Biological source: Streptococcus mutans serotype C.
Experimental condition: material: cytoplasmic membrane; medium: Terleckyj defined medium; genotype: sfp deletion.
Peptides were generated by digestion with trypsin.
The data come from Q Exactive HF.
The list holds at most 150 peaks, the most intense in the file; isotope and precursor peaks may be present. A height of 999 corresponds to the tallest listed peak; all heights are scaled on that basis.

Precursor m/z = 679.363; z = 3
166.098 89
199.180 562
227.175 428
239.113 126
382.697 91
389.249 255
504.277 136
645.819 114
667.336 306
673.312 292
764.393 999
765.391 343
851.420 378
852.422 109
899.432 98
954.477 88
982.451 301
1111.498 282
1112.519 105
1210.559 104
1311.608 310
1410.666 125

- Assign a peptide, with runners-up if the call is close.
  ILVGDKVTVEMSPYDLTR (high)

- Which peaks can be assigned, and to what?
  y3 +LTR at 389.249, y4 +D at 504.277, y5 +Y at 667.336, y6 +P at 764.393, y6++ at 382.697, y7 +S at 851.420, y8 +M at 982.451, y9 +E at 1111.498, y10 +V at 1210.559, y11 +T at 1311.608, y12 +V at 1410.666, b2 +IL at 227.175, a2 at 199.180, y6 13C at 765.391, y7 13C at 852.422